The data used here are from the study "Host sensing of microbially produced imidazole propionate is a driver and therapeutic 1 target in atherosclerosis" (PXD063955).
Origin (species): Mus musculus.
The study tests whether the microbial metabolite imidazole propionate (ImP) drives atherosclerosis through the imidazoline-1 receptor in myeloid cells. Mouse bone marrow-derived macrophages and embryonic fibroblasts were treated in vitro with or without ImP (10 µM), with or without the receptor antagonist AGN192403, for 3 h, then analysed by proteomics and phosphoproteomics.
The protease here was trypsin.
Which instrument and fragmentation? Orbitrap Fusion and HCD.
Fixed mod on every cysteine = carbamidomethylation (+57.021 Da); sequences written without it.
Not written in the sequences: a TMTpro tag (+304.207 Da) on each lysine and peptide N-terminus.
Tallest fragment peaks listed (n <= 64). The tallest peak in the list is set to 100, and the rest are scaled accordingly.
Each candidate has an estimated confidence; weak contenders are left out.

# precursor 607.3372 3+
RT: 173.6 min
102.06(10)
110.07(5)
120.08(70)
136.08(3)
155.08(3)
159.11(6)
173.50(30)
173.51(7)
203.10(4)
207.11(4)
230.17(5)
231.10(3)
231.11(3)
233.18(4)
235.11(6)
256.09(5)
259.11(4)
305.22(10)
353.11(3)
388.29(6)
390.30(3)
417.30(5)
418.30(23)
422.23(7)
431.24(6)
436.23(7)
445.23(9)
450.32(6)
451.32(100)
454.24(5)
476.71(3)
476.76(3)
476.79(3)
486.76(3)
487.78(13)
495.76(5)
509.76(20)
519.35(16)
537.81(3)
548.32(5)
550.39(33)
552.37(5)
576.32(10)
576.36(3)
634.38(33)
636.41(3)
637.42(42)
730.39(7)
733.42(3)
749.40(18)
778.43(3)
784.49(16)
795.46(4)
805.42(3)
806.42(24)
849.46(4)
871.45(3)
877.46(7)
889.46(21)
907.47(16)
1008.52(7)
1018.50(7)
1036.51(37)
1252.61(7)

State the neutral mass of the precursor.
Neutral mass: 1818.990 Da; formula: (m/z − 1.00728) × 3.

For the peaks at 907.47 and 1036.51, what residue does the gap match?
The peaks are 129.04 apart, matching glutamate (E) with residue mass 129.04.

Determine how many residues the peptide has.
Residues: 11.

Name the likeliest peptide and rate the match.
LTDN(deam)GTEFSVK (very strong)

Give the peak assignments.
y1	451.32
immonium F	120.08
y3	637.42
b7	1036.51
y2	550.39
b3	634.38
b5	806.42
b1	418.30
b6-H2O	889.46
b4	749.40
y4	784.49
b2	519.35
b6	907.47
tag ion	305.22
immonium E	102.06
b9-H2O	1252.61
b7-H2O	1018.50
a7	1008.52
int. FS	235.11
int. FS-CO	207.11
int. TE-CO	203.10
a1	390.30
a5	778.43
int. TE	231.10

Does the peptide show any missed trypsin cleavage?
Count: 0.

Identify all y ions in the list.
y1, y2, y3 and y4.

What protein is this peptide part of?
Kinesin-like protein KIF11 (Kif11, Q6P9P6), residues 146 to 156.

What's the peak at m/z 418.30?
The ion at m/z 418.30 is b1, corresponding to the first residue (L), charge 1+.